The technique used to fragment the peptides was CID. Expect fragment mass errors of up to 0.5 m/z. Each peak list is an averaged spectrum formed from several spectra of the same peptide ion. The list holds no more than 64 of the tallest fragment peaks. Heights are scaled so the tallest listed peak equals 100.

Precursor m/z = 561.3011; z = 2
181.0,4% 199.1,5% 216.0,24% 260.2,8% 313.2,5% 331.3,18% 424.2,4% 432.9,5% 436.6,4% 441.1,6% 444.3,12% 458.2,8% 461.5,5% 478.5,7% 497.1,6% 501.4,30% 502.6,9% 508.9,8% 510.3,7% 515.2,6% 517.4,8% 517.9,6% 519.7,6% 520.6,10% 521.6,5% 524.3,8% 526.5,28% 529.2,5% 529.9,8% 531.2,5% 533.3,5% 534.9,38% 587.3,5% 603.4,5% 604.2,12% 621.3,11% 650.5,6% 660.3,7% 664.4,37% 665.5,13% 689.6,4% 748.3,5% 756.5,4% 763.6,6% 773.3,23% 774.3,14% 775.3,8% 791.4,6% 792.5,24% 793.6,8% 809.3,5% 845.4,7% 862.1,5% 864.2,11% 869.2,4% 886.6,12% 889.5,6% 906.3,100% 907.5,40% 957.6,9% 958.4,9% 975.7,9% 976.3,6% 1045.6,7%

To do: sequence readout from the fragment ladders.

A neutral mass of 1120.588 Da follows from the precursor at m/z 561.3011 with charge 2+.

Here is the y series, read from the C-terminus and starting from water plus a proton (19.018):
y2 260.2: +241.2 = a gap (could be K/Q + L/I, in either order)
y3 331.3: +71.1 = A
y4 444.3: +113.0 = L/I
y5 501.4: +57.1 = G
y6 664.4: +163.0 = Y
y7 792.5: +128.1 = K/Q
y8 906.3: +113.8 = N
Last y ion to whole peptide (MH+): 215.3 = a gap (could be K/Q + S, or N + T, in either order)

The b ions, taken from the N-terminus, build up from a proton (1.007):
b2 216.0: +215.0 = a gap (could be K/Q + S, or N + T, in either order)
b4 458.2: +242.2 = a gap (could be E + L/I, or K/Q + N, in either order)
b5 621.3: +163.1 = Y
b7 791.4: +170.1 = a gap (could be A + V, or G + L/I, in either order)
Gap from the last b ion to MH+ - H2O: 312.2 = tentatively R + R

Combined: <215.0>N(K/Q)YGLA<241.2>. These steps give only the mass of each gap. L is written for L/I.

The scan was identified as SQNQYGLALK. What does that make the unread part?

215.0: SQ, 215.091 by calculation
241.2: LK, 241.179 by calculation
Calculated mass 1120.588 Da; observed 1120.588 Da.

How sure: confident, 99%
Peak labels: 260.2 -> y2 +LK | 331.3 -> y3 +A | 444.3 -> y4 +L | 501.4 -> y5 +G | 664.4 -> y6 +Y | 792.5 -> y7 +Q | 906.3 -> y8 +N | 517.9 -> y9^2+ +Q | 216.0 -> b2 +SQ | 458.2 -> b4 +NQ | 621.3 -> b5 +Y | 791.4 -> b7 +GL | 889.5 -> y8-NH3 | 199.1 -> b2-NH3 | 603.4 -> b5-H2O | 604.2 -> b5-NH3 | 660.3 -> b6-H2O | 773.3 -> b7-H2O | 845.4 -> b8-NH3 | 957.6 -> b9-H2O | 665.5 -> y6 isotope | 774.3 -> b7-H2O isotope | 793.6 -> y7 isotope